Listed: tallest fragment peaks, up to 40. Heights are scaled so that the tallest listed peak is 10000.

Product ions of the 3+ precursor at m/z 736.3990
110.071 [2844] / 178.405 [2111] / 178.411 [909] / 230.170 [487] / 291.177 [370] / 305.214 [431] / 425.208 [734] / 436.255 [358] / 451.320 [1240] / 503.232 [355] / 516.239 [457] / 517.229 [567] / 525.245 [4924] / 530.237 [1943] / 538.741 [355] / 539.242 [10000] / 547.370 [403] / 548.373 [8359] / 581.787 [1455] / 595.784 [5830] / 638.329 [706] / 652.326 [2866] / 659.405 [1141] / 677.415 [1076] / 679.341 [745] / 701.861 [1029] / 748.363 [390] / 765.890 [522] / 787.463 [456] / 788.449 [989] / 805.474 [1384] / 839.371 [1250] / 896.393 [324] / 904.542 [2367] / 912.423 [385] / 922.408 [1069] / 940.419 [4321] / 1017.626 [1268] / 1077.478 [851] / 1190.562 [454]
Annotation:
y(1) +K[+304.2071] 451.320
y(2) +P 548.373
y(3) +E 677.415
y(4) +Q 805.474
y(5) +V 904.542
y(6) +I 1017.626
b(1) +[+304.2071]-M 436.255
b(3) +NE 679.341
b(4) +C[+57.0215] 839.371
b(5) +T 940.419
b(6) +H 1077.478
b(6)^2 539.242
b(7) +L 1190.562
b(7)^2 595.784
b(8)^2 +I 652.326
b(9)^2 +V 701.861
b(10)^2 +Q 765.890
y(3)-H2O 659.405
y(4)-H2O 787.463
y(4)-NH3 788.449
b(5)-H2O 922.408
b(6)-H2O^2 530.237
a(5) 912.423
imm(H) 110.071
cleaved tag 305.214
Best match: [+304.2071]-MNEC[+57.0215]THLIVQEPK[+304.2071] - 0.99
Calculated mass: 2206.1735 Da | Precursor mass error: +0.7 ppm | Matched intensity: 79% | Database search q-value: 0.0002 | Protein's organism: Homo sapiens | Order not shown by the fragments: N2-E3

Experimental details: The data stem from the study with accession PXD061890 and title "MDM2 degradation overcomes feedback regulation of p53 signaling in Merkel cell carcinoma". The specimen is from Homo sapiens. The proteins had been digested by trypsin. Mass spectrometer: Orbitrap Fusion Lumos. Fragmentation method: HCD.